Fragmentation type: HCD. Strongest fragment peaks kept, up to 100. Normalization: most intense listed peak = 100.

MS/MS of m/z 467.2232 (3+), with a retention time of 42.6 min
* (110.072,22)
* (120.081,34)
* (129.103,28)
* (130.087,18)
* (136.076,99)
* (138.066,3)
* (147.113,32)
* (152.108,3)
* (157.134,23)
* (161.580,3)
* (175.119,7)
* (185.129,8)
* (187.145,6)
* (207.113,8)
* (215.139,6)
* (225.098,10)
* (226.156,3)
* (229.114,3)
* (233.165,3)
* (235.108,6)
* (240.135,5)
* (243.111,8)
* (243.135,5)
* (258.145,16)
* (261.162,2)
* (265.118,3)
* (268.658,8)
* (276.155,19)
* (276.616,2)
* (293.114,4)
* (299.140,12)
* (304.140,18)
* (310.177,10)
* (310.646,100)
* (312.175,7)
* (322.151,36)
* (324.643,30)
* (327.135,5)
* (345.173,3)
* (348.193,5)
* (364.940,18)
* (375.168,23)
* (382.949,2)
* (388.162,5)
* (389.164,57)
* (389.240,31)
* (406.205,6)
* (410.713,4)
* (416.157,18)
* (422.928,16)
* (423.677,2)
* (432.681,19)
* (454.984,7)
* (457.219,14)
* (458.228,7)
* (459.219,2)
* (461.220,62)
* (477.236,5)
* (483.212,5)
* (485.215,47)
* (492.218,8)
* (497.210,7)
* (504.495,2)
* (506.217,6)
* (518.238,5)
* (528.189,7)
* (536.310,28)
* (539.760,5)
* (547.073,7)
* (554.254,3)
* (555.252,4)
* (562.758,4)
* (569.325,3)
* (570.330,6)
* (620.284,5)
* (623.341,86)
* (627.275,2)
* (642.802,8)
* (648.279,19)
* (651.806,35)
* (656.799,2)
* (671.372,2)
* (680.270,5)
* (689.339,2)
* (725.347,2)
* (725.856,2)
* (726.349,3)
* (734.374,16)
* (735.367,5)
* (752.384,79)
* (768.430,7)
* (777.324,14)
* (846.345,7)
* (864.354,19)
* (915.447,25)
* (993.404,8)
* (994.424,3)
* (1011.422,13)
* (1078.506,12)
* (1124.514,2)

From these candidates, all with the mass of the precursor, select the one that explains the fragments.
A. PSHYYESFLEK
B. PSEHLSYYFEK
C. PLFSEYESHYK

Option A.

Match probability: 0.99
Interpreted peaks: 110.072 [Imm-H]; 120.081 [Imm-F]; 129.103 [y1-H2O]; 130.087 [y1-NH3]; 136.076 [Imm-Y]; 147.113 [y1]; 161.580 [b3^2+]; 207.113 [internal-SF-CO]; 215.139 [internal-LE-CO]; 225.098 [internal-SH]; 233.165 [internal-FL-CO]; 235.108 [internal-SF]; 243.111 [b4^2+]; 243.135 [internal-LE]; 258.145 [y2-H2O]; 261.162 [internal-FL]; 265.118 [internal-YE-CO]; 268.658 [y4^2+]; 276.155 [y2]; 293.114 [internal-YE]; 299.140 [internal-YY-CO]; 304.140 [b3-H2O]; 312.175 [y5^2+]; 322.151 [b3]; 324.643 [b5^2+]; 327.135 [internal-YY]; 348.193 [internal-SFL]; 388.162 [internal-SHY]; 389.164 [b6^2+]; 389.240 [y3]; 423.677 [b7-H2O^2+]; 432.681 [b7^2+]; 457.219 [a4]; 458.228 [y7^2+]; 461.220 [precursor-H2O^3+]; 477.236 [internal-ESFL]; 485.215 [b4]; 497.210 [b8-H2O^2+]; 506.217 [b8^2+]; 536.310 [y4]; 539.760 [y8^2+]; 562.758 [b9^2+]; 620.284 [a5]; 623.341 [y5]; 627.275 [b10^2+]; 642.802 [y10-H2O^2+]; 648.279 [b5]; 651.806 [y10^2+]; 734.374 [y6-H2O]; 752.384 [y6]; 777.324 [b6]; 846.345 [b7-H2O]; 864.354 [b7]; 915.447 [y7]; 993.404 [b8-H2O]; 1011.422 [b8]; 1078.506 [y8]; 1124.514 [b9]